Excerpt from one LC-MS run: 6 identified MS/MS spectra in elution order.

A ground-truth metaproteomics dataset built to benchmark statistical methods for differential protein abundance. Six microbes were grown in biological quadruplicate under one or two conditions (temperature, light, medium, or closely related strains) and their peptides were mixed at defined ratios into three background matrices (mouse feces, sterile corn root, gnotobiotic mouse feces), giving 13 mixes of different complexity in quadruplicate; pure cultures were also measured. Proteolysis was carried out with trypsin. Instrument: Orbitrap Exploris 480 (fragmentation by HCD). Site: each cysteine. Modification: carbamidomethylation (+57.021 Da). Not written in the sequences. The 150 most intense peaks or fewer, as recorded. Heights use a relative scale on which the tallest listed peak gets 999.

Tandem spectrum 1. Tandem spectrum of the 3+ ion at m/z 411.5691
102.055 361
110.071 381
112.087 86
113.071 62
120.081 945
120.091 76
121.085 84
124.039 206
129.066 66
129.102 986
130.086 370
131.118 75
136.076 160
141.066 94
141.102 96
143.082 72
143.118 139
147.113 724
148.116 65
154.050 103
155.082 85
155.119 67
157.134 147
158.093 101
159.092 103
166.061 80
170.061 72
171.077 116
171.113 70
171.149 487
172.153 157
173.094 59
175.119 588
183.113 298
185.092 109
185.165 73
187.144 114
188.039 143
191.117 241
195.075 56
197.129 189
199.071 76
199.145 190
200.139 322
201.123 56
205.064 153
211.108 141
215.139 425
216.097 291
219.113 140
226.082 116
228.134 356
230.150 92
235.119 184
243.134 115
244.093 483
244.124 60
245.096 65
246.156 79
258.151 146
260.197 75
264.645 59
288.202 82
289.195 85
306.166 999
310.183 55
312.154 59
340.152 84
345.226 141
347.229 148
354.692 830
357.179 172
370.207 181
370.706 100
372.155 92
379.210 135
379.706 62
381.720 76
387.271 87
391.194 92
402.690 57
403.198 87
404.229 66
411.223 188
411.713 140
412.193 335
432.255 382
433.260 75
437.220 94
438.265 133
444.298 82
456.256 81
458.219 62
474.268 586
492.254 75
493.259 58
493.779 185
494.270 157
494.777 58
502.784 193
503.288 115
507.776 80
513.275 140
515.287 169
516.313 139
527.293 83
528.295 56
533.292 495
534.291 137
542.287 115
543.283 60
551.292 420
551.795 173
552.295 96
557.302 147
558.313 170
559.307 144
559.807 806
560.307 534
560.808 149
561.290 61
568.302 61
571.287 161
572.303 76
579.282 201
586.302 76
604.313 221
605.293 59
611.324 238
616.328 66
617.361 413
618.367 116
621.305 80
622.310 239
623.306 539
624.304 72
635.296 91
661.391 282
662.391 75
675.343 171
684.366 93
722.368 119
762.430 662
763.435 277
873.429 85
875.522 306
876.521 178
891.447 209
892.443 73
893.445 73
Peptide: INELTKGESLK with an M+1 precursor
Confidence: 99%
Elemental formula: C53H94N14O19
Explained intensity: 34%
Interpreted peaks: 102.055 immonium E | 129.102 y1-H2O | 130.086 y1-NH3 | 147.113 y1 | 148.116 y1 isotope | 200.139 a2 | 211.108 b2-NH3 | 228.134 b2 | 260.197 y2 | 340.152 b3-NH3 | 347.229 y3 | 357.179 b3 | 370.207 b7-NH3++ | 370.706 b7-NH3++ isotope | 381.720 y7++ | 438.265 y8++ | 493.779 y9-H2O++ | 494.270 y9-NH3++ | 502.784 y9++ | 503.288 y9++ isotope | 515.287 y5-H2O | 533.292 y5 | 534.291 y5 isotope | 551.292 y10-NH3++ | 551.795 y10-NH3++ isotope | 552.295 y10-NH3++ 2nd isotope | 559.807 y10++ | 560.307 y10++ isotope | 560.808 y10++ 2nd isotope | 661.391 y6 | 662.391 y6 isotope | 762.430 y7 | 763.435 y7 isotope | 875.522 y8 | 876.521 y8 isotope

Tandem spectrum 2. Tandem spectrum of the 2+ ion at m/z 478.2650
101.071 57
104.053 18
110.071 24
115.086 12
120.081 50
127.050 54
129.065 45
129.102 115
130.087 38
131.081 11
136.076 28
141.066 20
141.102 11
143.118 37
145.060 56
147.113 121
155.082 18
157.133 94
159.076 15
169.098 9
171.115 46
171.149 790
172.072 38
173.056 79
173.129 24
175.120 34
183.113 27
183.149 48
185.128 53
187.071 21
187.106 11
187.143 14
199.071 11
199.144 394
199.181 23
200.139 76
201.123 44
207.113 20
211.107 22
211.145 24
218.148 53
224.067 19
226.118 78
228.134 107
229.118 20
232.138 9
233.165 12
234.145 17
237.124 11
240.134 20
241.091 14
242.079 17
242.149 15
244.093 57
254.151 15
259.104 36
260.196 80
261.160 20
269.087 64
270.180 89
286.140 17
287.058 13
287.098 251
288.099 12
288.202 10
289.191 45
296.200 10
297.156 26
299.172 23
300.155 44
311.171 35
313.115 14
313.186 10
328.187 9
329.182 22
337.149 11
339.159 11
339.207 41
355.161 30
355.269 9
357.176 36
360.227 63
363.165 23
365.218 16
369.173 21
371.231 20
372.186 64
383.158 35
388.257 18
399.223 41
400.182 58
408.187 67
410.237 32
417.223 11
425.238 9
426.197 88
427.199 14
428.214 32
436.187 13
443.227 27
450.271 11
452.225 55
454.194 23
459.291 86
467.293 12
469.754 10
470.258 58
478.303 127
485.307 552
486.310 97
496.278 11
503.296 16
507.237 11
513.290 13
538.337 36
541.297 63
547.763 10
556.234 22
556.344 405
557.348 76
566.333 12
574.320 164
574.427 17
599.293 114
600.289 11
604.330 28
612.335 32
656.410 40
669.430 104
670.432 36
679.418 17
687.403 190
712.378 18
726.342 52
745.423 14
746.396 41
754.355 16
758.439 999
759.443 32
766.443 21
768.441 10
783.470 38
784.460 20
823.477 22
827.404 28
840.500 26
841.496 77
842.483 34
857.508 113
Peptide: N(+0.98)GNLAPQLK
Confidence: 98%
Elemental formula: C41H70N12O14
Explained intensity: 29%
Interpreted peaks: 101.071 immonium Q | 129.102 y1-H2O | 130.087 y1-NH3 | 145.060 a2 | 147.113 y1 | 173.056 b2 | 259.104 a3 | 260.196 y2 | 269.087 b3-H2O | 287.098 b3 | 288.099 b3 isotope | 297.156 internal APQ | 299.172 internal NLA | 371.231 y3-NH3 | 372.186 a4 | 383.158 b4-NH3 | 388.257 y3 | 400.182 b4 | 410.237 internal LAPQ | 454.194 b5-NH3 | 469.754 precursor-NH3++ | 485.307 y4 | 486.310 y4 isotope | 556.344 y5 | 557.348 y5 isotope | 669.430 y6 | 670.432 y6 isotope | 766.443 y7-NH3 | 783.470 y7 | 840.500 y8

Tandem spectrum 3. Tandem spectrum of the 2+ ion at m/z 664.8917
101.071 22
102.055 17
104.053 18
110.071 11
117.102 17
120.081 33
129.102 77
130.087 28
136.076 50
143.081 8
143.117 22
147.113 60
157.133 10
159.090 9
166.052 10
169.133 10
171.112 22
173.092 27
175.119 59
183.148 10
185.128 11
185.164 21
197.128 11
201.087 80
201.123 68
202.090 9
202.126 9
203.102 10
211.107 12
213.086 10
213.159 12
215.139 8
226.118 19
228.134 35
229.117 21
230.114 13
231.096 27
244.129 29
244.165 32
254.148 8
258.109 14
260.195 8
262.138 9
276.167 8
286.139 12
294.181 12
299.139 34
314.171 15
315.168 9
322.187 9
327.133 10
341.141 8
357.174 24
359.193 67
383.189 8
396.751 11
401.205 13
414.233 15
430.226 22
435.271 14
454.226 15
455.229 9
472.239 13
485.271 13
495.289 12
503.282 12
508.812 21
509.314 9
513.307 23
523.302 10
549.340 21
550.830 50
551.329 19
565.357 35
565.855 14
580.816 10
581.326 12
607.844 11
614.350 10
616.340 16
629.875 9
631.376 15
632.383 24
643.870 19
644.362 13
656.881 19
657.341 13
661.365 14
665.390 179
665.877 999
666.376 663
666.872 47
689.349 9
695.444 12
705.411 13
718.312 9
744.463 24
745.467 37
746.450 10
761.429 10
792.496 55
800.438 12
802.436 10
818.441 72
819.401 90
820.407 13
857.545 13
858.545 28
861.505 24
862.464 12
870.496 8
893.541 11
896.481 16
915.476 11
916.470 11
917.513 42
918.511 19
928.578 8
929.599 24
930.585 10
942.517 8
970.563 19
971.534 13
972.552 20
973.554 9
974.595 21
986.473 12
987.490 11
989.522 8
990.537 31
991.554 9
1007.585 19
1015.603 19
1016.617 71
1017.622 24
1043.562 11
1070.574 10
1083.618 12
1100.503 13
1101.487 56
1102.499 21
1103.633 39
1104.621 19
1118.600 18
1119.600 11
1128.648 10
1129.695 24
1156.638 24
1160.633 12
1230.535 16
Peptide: AEISAILKDQIK
Confidence: 90%
Elemental formula: C59H105N15O19
Explained intensity: 10%
Interpreted peaks: 101.071 immonium Q | 102.055 immonium E | 129.102 y1-H2O | 130.087 y1-NH3 | 147.113 y1 | 173.092 a2 | 201.087 b2 | 202.090 b2 isotope | 260.195 y2 | 314.171 b3 | 383.189 b4-H2O | 401.205 b4 | 454.226 b5-H2O | 455.229 b5-H2O isotope | 472.239 b5 | 485.271 y4-H2O | 503.282 y4 | 614.350 y5-NH3 | 631.376 y5 | 744.463 y6 | 857.545 y7 | 928.578 y8

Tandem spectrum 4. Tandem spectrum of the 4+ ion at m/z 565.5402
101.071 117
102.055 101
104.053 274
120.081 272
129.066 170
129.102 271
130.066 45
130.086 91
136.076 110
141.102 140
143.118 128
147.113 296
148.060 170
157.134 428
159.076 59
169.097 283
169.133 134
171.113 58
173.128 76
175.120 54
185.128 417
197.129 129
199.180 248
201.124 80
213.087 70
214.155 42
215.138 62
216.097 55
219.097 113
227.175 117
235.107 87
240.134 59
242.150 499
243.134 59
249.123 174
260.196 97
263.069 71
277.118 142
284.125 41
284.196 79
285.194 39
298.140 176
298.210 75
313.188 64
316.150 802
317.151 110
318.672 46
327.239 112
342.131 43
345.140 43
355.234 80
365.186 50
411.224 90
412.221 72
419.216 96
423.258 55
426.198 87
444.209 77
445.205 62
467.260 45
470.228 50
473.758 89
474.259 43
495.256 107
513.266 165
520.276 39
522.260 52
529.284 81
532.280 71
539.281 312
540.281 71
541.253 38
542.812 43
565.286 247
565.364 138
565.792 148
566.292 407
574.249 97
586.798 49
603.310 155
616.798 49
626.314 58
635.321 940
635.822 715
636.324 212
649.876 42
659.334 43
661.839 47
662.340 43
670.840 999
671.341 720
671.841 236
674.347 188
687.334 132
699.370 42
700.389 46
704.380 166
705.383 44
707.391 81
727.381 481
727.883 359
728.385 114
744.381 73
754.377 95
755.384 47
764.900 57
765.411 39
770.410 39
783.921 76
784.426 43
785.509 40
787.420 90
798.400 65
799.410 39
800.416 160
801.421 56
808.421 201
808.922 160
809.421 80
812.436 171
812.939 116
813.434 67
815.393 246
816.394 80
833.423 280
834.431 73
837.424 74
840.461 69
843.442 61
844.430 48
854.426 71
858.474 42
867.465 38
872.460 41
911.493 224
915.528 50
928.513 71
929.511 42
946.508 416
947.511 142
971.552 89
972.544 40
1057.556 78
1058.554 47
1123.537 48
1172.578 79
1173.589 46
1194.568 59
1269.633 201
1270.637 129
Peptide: PVTNTMSDDTLLKVEHLSMK
Confidence: 90%
Elemental formula: C96H163N25O33S2
Explained intensity: 13%
Interpreted peaks: 102.055 immonium E | 104.053 immonium M | 129.102 y1-H2O | 130.086 y1-NH3 | 147.113 y1 | 169.133 a2 | 197.129 b2 | 365.186 y3 | 412.221 b4 | 495.256 b5-H2O | 513.266 b5 | 539.281 y14+++ | 542.812 y9++ | 649.876 y11++ | 707.391 y12++ | 744.381 y6 | 764.900 y13++ | 808.421 y14++ | 808.922 y14++ isotope | 809.421 y14++ 2nd isotope | 843.442 y7

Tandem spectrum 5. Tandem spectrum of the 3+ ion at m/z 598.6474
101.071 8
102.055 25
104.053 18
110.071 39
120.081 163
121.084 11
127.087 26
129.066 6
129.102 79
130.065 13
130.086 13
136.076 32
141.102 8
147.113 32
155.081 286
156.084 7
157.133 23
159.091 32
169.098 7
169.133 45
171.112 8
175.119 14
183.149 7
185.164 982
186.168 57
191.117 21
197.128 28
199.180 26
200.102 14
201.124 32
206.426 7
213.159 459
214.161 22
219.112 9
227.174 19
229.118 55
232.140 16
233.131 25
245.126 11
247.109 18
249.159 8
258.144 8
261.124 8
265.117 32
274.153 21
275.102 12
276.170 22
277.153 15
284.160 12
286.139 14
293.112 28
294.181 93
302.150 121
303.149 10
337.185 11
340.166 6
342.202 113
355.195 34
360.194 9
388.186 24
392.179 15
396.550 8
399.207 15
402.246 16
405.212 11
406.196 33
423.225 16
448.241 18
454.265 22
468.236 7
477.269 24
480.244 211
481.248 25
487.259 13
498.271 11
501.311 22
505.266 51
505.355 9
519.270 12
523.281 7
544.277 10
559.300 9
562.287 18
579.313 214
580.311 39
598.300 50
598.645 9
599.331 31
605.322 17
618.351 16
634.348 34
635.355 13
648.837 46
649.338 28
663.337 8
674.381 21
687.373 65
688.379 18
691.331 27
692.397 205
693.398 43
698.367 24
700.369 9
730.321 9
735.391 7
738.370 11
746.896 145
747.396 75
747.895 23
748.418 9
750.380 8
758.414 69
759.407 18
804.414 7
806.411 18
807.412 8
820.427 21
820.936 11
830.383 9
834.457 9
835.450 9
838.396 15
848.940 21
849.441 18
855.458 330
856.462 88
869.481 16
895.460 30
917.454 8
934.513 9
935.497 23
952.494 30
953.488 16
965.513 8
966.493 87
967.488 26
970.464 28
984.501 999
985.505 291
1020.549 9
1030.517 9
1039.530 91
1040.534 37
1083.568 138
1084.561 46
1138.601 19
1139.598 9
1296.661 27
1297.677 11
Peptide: PGFPVSAVSGHAGEVVAGR
Confidence: 99%
Elemental formula: C79H124N24O24
Explained intensity: 22%
Interpreted peaks: 102.055 immonium E | 110.071 immonium H | 120.081 immonium F | 121.084 immonium F isotope | 127.087 a2 | 155.081 b2 | 156.084 b2 isotope | 175.119 y1 | 232.140 y2 | 258.144 internal VSA | 274.153 a3 | 284.160 internal PVS | 286.139 internal GEV | 302.150 b3 | 355.195 internal PVSA | 399.207 b4 | 402.246 y4 | 448.241 y9++ | 454.265 internal PVSAV | 468.236 y10-NH3++ | 498.271 b5 | 501.311 y5 | 598.645 precursor+++ | 605.322 y13++ | 648.837 y14++ | 649.338 y14++ isotope | 687.373 y7 | 688.379 y7 isotope | 698.367 y15++ | 746.896 y16++ | 747.396 y16++ isotope | 747.895 y16++ 2nd isotope | 758.414 y8 | 820.427 y17++ | 820.936 y17++ isotope | 848.940 y18++ | 849.441 y18++ isotope | 952.494 y10 | 1039.530 y11 | 1040.534 y11 isotope | 1138.601 y12 | 1139.598 y12 isotope | 1296.661 y14

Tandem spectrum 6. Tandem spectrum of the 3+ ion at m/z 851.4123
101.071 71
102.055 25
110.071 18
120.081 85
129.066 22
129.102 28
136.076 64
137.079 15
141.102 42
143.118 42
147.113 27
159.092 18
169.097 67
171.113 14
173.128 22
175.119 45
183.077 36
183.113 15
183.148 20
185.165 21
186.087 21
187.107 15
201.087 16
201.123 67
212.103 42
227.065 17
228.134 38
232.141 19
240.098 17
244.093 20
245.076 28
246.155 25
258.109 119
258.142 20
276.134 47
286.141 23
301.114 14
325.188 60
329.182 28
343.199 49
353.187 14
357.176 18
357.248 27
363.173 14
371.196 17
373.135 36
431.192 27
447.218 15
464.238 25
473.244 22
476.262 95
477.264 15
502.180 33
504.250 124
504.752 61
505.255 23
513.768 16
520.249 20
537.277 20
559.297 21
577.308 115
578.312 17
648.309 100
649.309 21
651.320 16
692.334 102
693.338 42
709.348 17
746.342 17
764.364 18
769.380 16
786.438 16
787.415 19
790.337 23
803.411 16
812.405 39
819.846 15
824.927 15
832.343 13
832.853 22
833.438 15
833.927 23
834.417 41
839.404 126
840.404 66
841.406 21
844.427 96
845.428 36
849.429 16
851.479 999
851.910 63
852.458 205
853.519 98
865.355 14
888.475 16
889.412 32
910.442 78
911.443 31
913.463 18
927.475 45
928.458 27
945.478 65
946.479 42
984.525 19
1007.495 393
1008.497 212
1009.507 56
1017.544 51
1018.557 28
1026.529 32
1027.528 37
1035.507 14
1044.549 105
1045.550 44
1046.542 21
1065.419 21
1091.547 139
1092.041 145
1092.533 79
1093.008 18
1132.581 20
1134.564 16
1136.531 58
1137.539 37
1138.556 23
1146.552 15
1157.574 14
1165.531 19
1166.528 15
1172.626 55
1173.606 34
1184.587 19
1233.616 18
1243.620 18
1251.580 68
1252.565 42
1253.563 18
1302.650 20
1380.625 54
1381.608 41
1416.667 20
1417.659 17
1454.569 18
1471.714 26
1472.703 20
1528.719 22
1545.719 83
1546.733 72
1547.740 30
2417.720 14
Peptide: N(+0.98)GLPHQPVTVQEDEPAFDTPFGR
Confidence: 90%
Elemental formula: C113H166N30O38
Explained intensity: 51%
Interpreted peaks: 101.071 immonium Q | 102.055 immonium E | 110.071 immonium H | 120.081 immonium F | 141.102 internal PA-CO | 143.118 internal GL-CO | 169.097 internal PA | 171.113 internal GL | 173.128 internal VT-CO | 175.119 y1 | 183.113 internal VT-H2O | 201.123 internal VT | 227.065 internal ED-H2O | 228.134 internal VQ | 232.141 y2 | 240.098 internal QE-H2O | 245.076 internal ED | 258.109 internal QE | 258.142 a3 | 286.141 b3 | 325.188 internal QPV | 329.182 internal TVQ | 357.176 internal VQE | 373.135 internal QED | 431.192 internal PAFD | 464.238 b9-H2O++ | 473.244 b9++ | 476.262 y4 | 477.264 y4 isotope | 502.180 internal QEDE | 504.250 y9++ | 504.752 y9++ isotope | 505.255 y9++ 2nd isotope | 513.768 b10-H2O++ | 520.249 b5 | 559.297 y5-H2O | 577.308 y5 | 578.312 y5 isotope | 648.309 b6 | 649.309 b6 isotope | 651.320 b12++ | 692.334 y6 | 693.338 y6 isotope | 764.364 b14-H2O++ | 839.404 y7 | 840.404 y7 isotope | 841.406 y7 2nd isotope | 844.427 b8 | 845.428 b8 isotope | 910.442 y8 | 911.443 y8 isotope | 927.475 b9-H2O | 928.458 b9-NH3 | 945.478 b9 | 946.479 b9 isotope | 1007.495 y9 | 1008.497 y9 isotope | 1009.507 y9 2nd isotope | 1026.529 b10-H2O | 1027.528 b10-NH3 | 1044.549 b10 | 1045.550 b10 isotope | 1136.531 y10 | 1137.539 y10 isotope | 1416.667 b13 | 1417.659 b13 isotope | 1545.719 b14 | 1546.733 b14 isotope | 1547.740 b14 2nd isotope